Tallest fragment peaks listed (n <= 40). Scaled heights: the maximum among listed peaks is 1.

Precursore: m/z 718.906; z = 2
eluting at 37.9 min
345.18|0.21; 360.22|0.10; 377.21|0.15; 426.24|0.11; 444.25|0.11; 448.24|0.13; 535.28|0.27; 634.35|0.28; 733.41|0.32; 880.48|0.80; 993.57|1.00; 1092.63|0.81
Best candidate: GSTVVLFVVSATEK
Certainty: confident, 99%
Mods: none
Molecular formula: C65H109N15O21
Calculated monoisotopic mass: 1435.7922 Da
Share of listed intensity explained: 98%
Cleavages seen: 8 of 13
Protein match: PsbP domain-containing protein 6, chloroplastic (PPD6, Q9LXX5)
Residues: 231-244
Stretches of unproven order: G1-V4, T12-K14
Annotated peaks:
345.18|0.21 "b(4)"; 360.22|0.10 "unassigned"; 377.21|0.15 "y(3)"; 426.24|0.11 "b(5)-H2O"; 444.25|0.11 "b(5)"; 448.24|0.13 "y(4)"; 535.28|0.27 "y(5)"; 634.35|0.28 "y(6)"; 733.41|0.32 "y(7)"; 880.48|0.80 "y(8)"; 993.57|1.00 "y(9)"; 1092.63|0.81 "y(10)"

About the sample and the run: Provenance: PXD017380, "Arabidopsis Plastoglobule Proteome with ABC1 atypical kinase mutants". Sample from Arabidopsis thaliana. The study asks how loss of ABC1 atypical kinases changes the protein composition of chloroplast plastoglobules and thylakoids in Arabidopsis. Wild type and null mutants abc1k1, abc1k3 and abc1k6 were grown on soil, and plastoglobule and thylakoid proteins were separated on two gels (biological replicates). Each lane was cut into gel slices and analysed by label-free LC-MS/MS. The sample: strain: Col-0; time: 2.5 weeks growth; medium: soil, 16 hour photoperiod. Cleaved with trypsin. Measurements were performed with Q Exactive as the instrument.